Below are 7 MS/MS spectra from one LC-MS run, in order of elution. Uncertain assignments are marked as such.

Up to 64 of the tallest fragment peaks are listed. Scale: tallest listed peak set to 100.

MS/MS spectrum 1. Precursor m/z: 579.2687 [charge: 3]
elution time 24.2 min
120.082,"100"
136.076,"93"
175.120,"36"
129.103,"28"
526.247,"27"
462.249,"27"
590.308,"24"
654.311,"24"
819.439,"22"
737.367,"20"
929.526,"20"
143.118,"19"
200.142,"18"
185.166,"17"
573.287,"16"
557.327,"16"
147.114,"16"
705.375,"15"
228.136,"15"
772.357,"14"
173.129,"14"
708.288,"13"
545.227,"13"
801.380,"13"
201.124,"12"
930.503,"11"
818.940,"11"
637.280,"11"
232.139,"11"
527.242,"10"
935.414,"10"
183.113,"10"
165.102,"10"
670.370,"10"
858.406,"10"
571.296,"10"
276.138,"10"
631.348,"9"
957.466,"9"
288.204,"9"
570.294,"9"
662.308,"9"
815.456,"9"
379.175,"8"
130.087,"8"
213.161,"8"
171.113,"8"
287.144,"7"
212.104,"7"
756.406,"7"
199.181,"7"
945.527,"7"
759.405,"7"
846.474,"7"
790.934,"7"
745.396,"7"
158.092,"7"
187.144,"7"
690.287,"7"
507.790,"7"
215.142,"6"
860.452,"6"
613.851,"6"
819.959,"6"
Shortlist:
1. (cam)-GIKDEDGYFQFM(ox)GR [tentative, 60%]
2. anything else [tentative, 40%]
Precursor neutral mass: 1734.784 Da
What each peak is: 175.120: y1+, 232.139: y2+, 379.175: y3+, 526.247: y4+, 654.311: y5+, 801.380: y6+, 228.136: b2+, 772.357: b7+, 935.414: b8+, 158.092: y1-NH3+, 462.249: y4-CH4SO+, 590.308: y5-CH4SO+, 637.280: y5-NH3+, 957.466: y8-CH4SO+, 200.142: a2+, 276.138: int FQ, 120.082: imm F, 136.076: imm Y

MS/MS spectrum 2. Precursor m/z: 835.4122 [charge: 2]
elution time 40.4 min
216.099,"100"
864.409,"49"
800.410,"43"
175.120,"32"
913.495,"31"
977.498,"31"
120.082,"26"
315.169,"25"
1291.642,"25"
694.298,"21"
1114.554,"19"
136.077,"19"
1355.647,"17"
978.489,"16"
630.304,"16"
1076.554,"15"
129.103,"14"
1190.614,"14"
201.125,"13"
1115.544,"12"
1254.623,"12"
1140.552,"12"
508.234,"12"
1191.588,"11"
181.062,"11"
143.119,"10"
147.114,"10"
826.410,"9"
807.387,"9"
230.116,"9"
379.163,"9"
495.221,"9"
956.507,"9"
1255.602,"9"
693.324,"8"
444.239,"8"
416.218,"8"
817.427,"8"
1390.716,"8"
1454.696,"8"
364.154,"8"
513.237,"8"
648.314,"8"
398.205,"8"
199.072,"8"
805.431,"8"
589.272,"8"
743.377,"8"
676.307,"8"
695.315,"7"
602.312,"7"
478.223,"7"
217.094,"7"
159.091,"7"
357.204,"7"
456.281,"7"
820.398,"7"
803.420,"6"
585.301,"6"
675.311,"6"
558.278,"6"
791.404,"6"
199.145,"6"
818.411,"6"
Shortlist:
1. SQVTNYLGIE(cam)WM(ox)R [fair, 80%]
2. SQVTNYLGIE(cam)W(ox)MR [speculative, 10%]
From protein: Glycine amidinotransferase, mitochondrial (GATM, P50440) | Precursor neutral mass: 1668.810 Da
What each peak is (best match): 175.120: y1+, 508.234: y3+, 694.298: y4+, 807.387: y5+, 864.409: y6+, 977.498: y7+, 1140.552: y8+, 1355.647: y10+, 1454.696: y11+, 216.099: b2+, 315.169: b3+, 416.218: b4+, 693.324: b6+, 444.239: y3-CH4SO+, 630.304: y4-CH4SO+, 800.410: y6-CH4SO+, 913.495: y7-CH4SO+, 1076.554: y8-CH4SO+, 1291.642: y10-CH4SO+, 1390.716: y11-CH4SO+, 199.072: b2-NH3+, 398.205: b4-H2O+, 513.237: b5-NH3+, 675.311: b6-H2O+, 826.410: p-H2O++, 201.125: int VT, 379.163: int TNY, 136.077: imm Y, 159.091: imm W

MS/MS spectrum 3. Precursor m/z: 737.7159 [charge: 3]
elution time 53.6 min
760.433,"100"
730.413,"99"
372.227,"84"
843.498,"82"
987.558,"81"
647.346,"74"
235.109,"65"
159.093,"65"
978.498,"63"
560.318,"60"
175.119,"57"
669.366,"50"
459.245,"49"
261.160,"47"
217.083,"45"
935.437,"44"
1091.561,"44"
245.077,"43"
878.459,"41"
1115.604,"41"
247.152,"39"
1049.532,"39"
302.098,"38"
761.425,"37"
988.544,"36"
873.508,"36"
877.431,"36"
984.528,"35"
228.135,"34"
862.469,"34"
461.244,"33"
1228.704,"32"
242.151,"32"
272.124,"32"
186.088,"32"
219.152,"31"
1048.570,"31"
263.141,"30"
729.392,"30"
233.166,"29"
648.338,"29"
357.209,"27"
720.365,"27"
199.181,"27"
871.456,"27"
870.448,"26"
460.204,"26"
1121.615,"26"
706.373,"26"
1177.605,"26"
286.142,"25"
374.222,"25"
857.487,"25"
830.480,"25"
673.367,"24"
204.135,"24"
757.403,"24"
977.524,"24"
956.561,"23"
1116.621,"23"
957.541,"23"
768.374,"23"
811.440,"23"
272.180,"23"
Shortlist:
1. DEGWLAEH(cam)M(ox)LILGITSPAGK [speculative, 30%]
2. DEGWLAE(cam)HM(ox)LILGITSPAGK [speculative, 5%]
3. anything else [fair, 65%]
Precursor neutral mass: 2210.126 Da
What each peak is (best match): 204.135: y2+, 372.227: y4+, 730.413: y8+, 843.498: y9+, 956.561: y10+, 862.469: y16++, 245.077: b2+, 302.098: b3+, 830.480: y16-CH4SO++, 217.083: a2+, 286.142: int TSP, 159.093: imm W

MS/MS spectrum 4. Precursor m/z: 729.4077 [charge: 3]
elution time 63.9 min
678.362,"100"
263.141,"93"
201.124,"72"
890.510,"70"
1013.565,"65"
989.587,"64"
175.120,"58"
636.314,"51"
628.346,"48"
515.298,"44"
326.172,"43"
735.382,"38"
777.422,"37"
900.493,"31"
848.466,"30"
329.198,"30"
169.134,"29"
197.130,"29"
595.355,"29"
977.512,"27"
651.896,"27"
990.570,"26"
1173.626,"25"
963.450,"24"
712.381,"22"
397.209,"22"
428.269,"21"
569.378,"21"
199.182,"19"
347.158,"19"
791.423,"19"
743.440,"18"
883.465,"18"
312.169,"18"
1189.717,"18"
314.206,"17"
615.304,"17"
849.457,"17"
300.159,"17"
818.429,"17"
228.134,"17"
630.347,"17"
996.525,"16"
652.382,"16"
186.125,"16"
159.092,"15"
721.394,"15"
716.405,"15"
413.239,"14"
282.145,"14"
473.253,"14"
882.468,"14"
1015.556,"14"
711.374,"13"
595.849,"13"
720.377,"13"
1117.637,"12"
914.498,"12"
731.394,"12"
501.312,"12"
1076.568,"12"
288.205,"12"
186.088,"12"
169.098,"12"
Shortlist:
1. (cam)-DLEKPFLLPVEAVYSVPGR [tentative, 45%]
2. DLE(cam)KPFLLPVEAVYSVPGR [speculative, 10%]
3. D(cam)LEKPFLLPVEAVYSVPGR [speculative, 10%]
4. DLEK(cam)PFLLPVEAVYSVPGR [speculative, 5%]
5. anything else [speculative, 30%]
Precursor neutral mass: 2185.201 Da
What each peak is (best match): 175.120: y1+, 329.198: y3+, 428.269: y4+, 515.298: y5+, 678.362: y6+, 777.422: y7+, 848.466: y8+, 977.512: y9+, 1076.568: y10+, 1173.626: y11+, 900.493: b7+, 1013.565: b8+, 312.169: y3-NH3+, 263.141: b4-H2O++, 882.468: b7-H2O+, 883.465: b7-NH3+, 996.525: b8-NH3+, 282.145: int VEA-H2O, 300.159: int VEA, 326.172: int PVE, 397.209: int PVEA

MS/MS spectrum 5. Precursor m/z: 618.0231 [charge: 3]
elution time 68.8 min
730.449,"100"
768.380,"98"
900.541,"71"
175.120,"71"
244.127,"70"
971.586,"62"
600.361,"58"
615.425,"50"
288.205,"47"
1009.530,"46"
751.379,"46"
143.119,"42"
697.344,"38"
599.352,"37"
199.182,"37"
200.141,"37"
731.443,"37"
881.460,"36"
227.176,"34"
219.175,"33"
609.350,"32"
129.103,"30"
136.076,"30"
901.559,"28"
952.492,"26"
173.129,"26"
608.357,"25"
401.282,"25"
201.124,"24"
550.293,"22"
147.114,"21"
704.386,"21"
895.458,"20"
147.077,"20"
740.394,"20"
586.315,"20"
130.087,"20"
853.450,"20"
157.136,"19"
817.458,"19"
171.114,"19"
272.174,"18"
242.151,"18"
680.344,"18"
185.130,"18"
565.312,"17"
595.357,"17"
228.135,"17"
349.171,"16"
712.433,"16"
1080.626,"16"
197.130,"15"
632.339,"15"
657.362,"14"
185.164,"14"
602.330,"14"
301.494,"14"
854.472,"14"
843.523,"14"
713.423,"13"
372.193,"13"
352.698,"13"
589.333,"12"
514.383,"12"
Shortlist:
1. EH(cam)LLM(ox)ALAGIDTLLIR [tentative, 50%]
2. E(cam)HLLM(ox)ALAGIDTLLIR [speculative, 10%]
3. (cam)-EHLLM(ox)ALAGIDTLLIR [speculative, 10%]
4. anything else [speculative, 30%]
Precursor neutral mass: 1851.047 Da
What each peak is (best match): 175.120: y1+, 288.205: y2+, 401.282: y3+, 615.425: y5+, 730.449: y6+, 843.523: y7+, 900.541: y8+, 971.586: y9+, 550.293: b4+, 697.344: b5+, 349.171: b5++, 768.380: b6+, 881.460: b7+, 952.492: b8+, 1009.530: b9+, 712.433: y6-H2O+, 713.423: y6-NH3+, 817.458: b7-CH4SO+, 242.151: int LAG

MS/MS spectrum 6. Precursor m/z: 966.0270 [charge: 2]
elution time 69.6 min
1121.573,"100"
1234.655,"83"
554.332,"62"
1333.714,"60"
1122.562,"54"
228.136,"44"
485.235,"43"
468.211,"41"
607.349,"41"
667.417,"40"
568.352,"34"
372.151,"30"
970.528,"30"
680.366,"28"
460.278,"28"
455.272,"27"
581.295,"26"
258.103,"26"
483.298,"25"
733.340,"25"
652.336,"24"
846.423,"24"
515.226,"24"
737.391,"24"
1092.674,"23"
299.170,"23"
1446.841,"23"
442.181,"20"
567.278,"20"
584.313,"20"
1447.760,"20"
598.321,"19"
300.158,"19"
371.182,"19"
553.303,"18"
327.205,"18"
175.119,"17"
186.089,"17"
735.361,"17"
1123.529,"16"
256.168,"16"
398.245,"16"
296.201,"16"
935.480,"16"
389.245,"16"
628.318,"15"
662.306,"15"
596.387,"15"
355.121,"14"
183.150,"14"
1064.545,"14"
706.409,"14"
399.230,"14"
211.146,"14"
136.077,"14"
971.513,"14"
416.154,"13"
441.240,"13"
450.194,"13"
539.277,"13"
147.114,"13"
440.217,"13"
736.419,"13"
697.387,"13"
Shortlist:
1. LNAGEIVIGD(-h2o)GGFVFALEK [good, 85%]
2. anything else [speculative, 15%]
Elemental formula: C90H139N21O26 | Mass error: +10.1 ppm | From protein: Betaine--homocysteine S-methyltransferase 1 (BHMT, Q93088) | Precursor neutral mass: 1930.039 Da
What each peak is: 147.114: y1+, 389.245: y3+, 460.278: y4+, 607.349: y5+, 706.409: y6+, 1064.545: y10+, 1121.573: y11+, 1234.655: y12+, 1333.714: y13+, 228.136: b2+, 299.170: b3+, 485.235: b5+, 598.321: b6+, 697.387: b7+, 468.211: b5-NH3+, 581.295: b6-NH3+, 680.366: b7-NH3+, 300.158: int GEI, 372.151: int NAGE

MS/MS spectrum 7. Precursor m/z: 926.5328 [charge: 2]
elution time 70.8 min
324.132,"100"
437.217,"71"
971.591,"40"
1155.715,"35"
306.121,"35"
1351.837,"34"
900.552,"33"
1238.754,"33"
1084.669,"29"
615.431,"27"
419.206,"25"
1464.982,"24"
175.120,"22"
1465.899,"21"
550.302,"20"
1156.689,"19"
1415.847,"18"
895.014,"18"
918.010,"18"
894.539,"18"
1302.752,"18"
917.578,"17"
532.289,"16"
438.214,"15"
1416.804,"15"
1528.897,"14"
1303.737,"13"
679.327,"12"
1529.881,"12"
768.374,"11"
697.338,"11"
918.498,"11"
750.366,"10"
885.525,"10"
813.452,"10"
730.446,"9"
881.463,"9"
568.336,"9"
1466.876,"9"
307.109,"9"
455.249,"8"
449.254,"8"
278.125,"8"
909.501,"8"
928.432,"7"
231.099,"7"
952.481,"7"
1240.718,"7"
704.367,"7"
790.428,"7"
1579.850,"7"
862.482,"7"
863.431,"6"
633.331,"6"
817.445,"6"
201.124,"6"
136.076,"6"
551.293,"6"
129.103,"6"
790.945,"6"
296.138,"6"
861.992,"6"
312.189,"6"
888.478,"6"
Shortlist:
1. (cam)-EHLLM(ox)ALAGIDTLLIR [tentative, 40%]
2. EH(cam)LLM(ox)ALAGIDTLLIR [speculative, 30%]
3. anything else [speculative, 30%]
Precursor neutral mass: 1851.051 Da
What each peak is (best match): 175.120: y1+, 730.446: y6+, 900.552: y8+, 971.591: y9+, 1084.669: y10+, 1155.715: y11+, 1302.752: y12+, 1415.847: y13+, 324.132: b2+, 437.217: b3+, 550.302: b4+, 697.338: b5+, 768.374: b6+, 881.463: b7+, 1238.754: y12-CH4SO+, 1351.837: y13-CH4SO+, 306.121: b2-H2O+, 419.206: b3-H2O+, 532.289: b4-H2O+, 679.327: b5-H2O+, 750.366: b6-H2O+, 296.138: a2+, 918.010: p-NH3++

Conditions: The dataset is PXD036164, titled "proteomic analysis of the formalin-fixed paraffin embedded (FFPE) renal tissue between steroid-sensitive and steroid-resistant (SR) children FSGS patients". The analysed material came from Homo sapiens. Pediatric focal segmental glomerulosclerosis patients were compared by steroid response to find proteins and pathways linked to steroid resistance. Formalin-fixed paraffin-embedded renal biopsies from steroid-sensitive and steroid-resistant patients were profiled by label-free LC-MS/MS proteomics. Experimental condition: material: kidney biopsy, formalin-fixed paraffin-embedded; clinical group: focal segmental glomerulosclerosis (children). Proteolytic enzyme: trypsin. Fragmentation was carried out by HCD, with Q Exactive HF as the instrument.